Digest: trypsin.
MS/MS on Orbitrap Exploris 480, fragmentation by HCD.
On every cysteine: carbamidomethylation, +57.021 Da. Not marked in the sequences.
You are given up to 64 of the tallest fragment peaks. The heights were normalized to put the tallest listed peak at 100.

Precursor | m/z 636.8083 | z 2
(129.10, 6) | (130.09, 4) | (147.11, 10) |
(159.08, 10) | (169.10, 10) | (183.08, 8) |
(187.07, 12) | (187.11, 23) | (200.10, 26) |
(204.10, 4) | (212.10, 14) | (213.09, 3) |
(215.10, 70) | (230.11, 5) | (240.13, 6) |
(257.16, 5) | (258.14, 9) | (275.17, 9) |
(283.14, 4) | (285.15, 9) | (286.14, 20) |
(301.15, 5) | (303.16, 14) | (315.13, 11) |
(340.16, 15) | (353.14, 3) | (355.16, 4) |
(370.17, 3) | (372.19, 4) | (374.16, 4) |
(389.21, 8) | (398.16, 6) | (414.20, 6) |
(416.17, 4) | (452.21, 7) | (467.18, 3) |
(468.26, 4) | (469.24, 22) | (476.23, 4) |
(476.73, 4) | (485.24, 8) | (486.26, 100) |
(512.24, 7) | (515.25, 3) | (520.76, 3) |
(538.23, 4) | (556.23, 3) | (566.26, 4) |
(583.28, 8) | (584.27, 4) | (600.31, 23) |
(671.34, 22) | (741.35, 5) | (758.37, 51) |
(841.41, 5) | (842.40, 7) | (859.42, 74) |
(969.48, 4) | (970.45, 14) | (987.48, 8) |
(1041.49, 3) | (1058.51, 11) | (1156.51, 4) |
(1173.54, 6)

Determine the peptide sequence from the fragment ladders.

Since the precursor at m/z 636.8083 has charge 2+, its neutral mass is 1271.602 Da.

y series read C-terminus first; origin at water plus a proton (19.018):
y1 147.11: +128.09 = K
y2 275.17: +128.06 = Q
y3 389.21: +114.04 = N
y4 486.26: +97.05 = P
y5 600.31: +114.05 = N
y6 671.34: +71.03 = A
y7 758.37: +87.03 = S
y8 859.42: +101.05 = T
y9 987.48: +128.06 = Q
y10 1058.51: +71.03 = A
y11 1173.54: +115.03 = D
How far from the last y ion to MH+? 99.07 = V

b-ion series, N-terminus onward, starting at 1.007 (a proton):
b2 215.10: +214.09 = a gap consistent with D + V
b3 286.14: +71.04 = A
b4 414.20: +128.06 = Q
b5 515.25: +101.05 = T

Spectrum assigned to VDAQTSANPNQK (calc. 1271.611 Da).

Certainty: high
Explained peaks: 129.10 [y1-H2O], 130.09 [y1-NH3], 147.11 [y1], 159.08 [int. SA], 187.07 [int. DA], 187.11 [a2], 200.10 [int. AQ], 212.10 [int. NP], 215.10 [b2], 230.11 [int. QT], 257.16 [y2-H2O], 258.14 [a3], 275.17 [y2], 283.14 [int. ANP], 286.14 [b3], 301.15 [int. AQT], 315.13 [int. DAQ], 340.16 [int. PNQ], 370.17 [int. SANP], 372.19 [y3-NH3], 374.16 [int. TSAN], 389.21 [y3], 414.20 [b4], 416.17 [int. DAQT], 469.24 [y4-NH3], 486.26 [y4], 515.25 [b5], 520.76 [y10-H2O++], 583.28 [y5-NH3], 600.31 [y5], 671.34 [y6], 741.35 [y7-NH3], 758.37 [y7], 841.41 [y8-H2O], 842.40 [y8-NH3], 859.42 [y8], 969.48 [y9-H2O], 970.45 [y9-NH3], 987.48 [y9], 1041.49 [y10-NH3], 1058.51 [y10], 1156.51 [y11-NH3], 1173.54 [y11]